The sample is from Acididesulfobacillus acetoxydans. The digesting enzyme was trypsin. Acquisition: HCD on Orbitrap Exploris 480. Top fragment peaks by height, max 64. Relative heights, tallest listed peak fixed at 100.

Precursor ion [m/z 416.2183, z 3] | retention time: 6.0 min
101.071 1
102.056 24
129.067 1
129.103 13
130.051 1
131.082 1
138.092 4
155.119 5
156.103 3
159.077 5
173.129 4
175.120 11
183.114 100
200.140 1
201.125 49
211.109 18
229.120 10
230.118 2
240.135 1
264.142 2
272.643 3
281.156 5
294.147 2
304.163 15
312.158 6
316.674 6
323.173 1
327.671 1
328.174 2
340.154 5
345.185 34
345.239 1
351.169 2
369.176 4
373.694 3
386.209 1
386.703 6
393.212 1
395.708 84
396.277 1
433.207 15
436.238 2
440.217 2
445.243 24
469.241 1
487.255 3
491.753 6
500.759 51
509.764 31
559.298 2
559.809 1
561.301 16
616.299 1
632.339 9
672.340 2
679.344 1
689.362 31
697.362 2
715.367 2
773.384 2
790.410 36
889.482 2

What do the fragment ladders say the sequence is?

A neutral mass of 1245.633 Da follows from the precursor at m/z 416.2183 with charge 3+.

y series (read from the C-terminus; start 19.018, water plus a proton):
y1 175.120: +156.102 = R
y2 304.163: +129.043 = E
y3 433.207: +129.044 = E
y4 561.301: +128.094 = K
y5 632.339: +71.038 = A
y6 689.362: +57.023 = G
y7 790.410: +101.048 = T
y8 889.482: +99.072 = V
From the last y ion up to MH+: 357.16 = an unassigned stretch

Putting the steps together: (357.16 Da)VTGAKEER. This is not a full sequence.

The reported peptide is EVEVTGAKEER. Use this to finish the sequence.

EVE accounts for the 357.16 gap (calc. 357.154).
Calculated mass 1245.620 Da; observed 1245.633 Da.

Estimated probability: 99%
Fragment annotation: 395.71 -> y7^2+; 500.76 -> y9-H2O^2+; 201.13 -> a2; 790.41 -> y7; 345.19 -> y6^2+; 509.76 -> y9^2+; 689.36 -> y6; 445.24 -> y8^2+; 102.06 -> a1; 211.11 -> b2-H2O; 561.30 -> y4; 304.16 -> y2; 433.21 -> y3; 175.12 -> y1; 229.12 -> b2; 632.34 -> y5; 316.67 -> y5^2+; 386.70 -> y7-H2O^2+; 159.08 -> TG internal; 281.16 -> y4^2+; 340.15 -> b3-H2O; 272.64 -> y4-NH3^2+; 559.30 -> y10^2+; 889.48 -> y8; 436.24 -> y8-H2O^2+; 773.38 -> y7-NH3; 672.34 -> y6-NH3; 131.08 -> TG-CO internal; 200.14 -> AK internal; 129.07 -> GA internal; 101.07 -> GA-CO internal; 386.21 -> GAKE internal